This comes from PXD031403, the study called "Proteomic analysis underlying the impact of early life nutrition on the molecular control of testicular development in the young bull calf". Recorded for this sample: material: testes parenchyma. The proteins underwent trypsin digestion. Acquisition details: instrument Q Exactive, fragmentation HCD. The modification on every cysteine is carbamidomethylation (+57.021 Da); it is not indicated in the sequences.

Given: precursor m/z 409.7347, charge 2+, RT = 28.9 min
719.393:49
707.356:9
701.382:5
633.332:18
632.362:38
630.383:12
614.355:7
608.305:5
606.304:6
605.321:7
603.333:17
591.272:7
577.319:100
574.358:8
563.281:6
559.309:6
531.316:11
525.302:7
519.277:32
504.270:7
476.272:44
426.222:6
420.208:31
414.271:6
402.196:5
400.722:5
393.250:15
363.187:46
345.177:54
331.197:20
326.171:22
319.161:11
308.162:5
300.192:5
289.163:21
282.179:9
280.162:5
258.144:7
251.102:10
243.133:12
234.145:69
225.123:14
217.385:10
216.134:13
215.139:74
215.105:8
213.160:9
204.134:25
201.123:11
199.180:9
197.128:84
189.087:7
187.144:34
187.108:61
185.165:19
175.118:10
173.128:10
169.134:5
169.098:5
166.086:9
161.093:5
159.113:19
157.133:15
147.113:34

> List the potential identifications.
- VSLVTDGK [99%]

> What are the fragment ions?
147.113 = y1; 204.134 = y2; 319.161 = y3; 420.208 = y4; 519.277 = y5; 632.362 = y6; 719.393 = y7; 187.108 = b2; 300.192 = b3; 402.196 = y4-H2O; 614.355 = y6-H2O; 701.382 = y7-H2O; 169.098 = b2-H2O; 282.179 = b3-H2O; 159.113 = a2